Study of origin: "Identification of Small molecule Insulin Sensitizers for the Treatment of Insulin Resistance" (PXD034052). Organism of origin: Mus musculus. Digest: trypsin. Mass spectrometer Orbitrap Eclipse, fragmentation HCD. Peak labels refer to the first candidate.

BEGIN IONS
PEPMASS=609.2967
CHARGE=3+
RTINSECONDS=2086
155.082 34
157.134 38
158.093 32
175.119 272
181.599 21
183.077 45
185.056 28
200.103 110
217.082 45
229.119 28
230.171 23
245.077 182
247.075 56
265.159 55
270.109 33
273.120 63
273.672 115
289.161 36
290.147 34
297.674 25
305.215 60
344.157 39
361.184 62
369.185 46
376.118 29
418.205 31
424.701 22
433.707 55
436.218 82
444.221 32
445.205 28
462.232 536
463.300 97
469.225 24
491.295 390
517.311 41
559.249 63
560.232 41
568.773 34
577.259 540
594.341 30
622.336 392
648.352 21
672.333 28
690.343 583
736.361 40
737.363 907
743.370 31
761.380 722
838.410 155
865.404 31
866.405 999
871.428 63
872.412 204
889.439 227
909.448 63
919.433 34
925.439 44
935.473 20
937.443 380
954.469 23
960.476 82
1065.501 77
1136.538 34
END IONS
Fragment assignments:
- 175.119: y1
- 290.147: y2
- 361.184: y3
- 462.232: y4
- 577.259: y5
- 690.343: y6
- 761.380: y7
- 889.439: y8
- 960.476: y9
- 491.295: b1
- 622.336: b2
- 737.363: b3
- 866.405: b4
- 937.443: b5
- 1065.501: b6
- 1136.538: b7
- 158.093: y1-17
- 273.120: y2-17
- 344.157: y3-17
- 444.221: y4-18
- 445.205: y4-17
- 559.249: y5-18
- 560.232: y5-17
- 672.333: y6-18
- 743.370: y7-18
- 871.428: y8-18
- 872.412: y8-17
- 436.218: y8-18^2
- 919.433: b5-18
- 463.300: a1
- 594.341: a2
- 838.410: a4
- 909.448: a5
- 200.103: internal AQ
- 217.082: internal DT
- 229.119: internal LD
- 245.077: internal DE
- 247.075: internal MD
- 376.118: internal MDE
- 305.215: tag ion
Leading candidate: (tmtpro)-WMDEAQALDTADR
Match probability: 99%
Mods: a TMTpro tag on the N-terminus
Formula: C71[13C]7H121N19[15N]2O27S
Precursor error: +2.5 ppm
Explained intensity: 90%
Backbone bonds with an ion: 12 of 12
Protein: N-alpha-acetyltransferase 15, NatA auxiliary subunit (Naa15, Q80UM3)
Protein positions: 430-442
Taxon: Mus musculus
Neutral mass: 1824.868 Da